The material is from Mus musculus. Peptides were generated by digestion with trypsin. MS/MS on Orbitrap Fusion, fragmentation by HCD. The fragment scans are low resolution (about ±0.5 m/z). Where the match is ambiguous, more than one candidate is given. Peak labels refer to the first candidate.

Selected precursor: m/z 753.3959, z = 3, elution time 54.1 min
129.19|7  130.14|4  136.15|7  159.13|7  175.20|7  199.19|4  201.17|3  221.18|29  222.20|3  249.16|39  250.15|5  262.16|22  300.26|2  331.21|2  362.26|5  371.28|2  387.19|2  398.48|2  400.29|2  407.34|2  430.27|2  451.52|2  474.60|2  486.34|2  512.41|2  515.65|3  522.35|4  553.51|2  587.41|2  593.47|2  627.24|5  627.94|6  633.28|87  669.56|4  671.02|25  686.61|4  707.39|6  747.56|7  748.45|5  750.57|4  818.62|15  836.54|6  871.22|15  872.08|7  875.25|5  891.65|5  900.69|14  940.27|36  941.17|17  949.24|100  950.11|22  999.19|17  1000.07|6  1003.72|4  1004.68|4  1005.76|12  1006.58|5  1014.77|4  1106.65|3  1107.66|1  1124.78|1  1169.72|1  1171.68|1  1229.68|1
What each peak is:
175.20 y1 +R
262.16 y2 +S
686.61 y11²⁺
836.54 y14²⁺ +GNE
900.69 y16²⁺ +GA
949.24 y17²⁺ +P
633.28 y17³⁺
1005.76 y18²⁺ +L
671.02 y18³⁺
249.16 b2 +TF
362.26 b3 +L
587.41 b6 +PGA
999.19 b18²⁺
891.65 y16-H2O²⁺
940.27 y17-H2O²⁺
818.62 b15-H2O²⁺
221.18 a2
747.56 prec-H2O³⁺
Top candidate: TFLPGAGNEVLELRRPMDSR
Confidence: very strong
Could also be: none in contention
Mods: none
Chemical formula: C97H160N30O30S
Error: +0.9 ppm
Backbone bonds with an ion: 7 of 19
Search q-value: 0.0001
Source protein: DENN domain-containing protein 2B (Dennd2b, Q924W7)
Residues: 846-865
Precursor neutral mass: 2257.166 Da
Order not fixed by the main ion series: T1-F2, G5-A6, G7-E9, V10-D18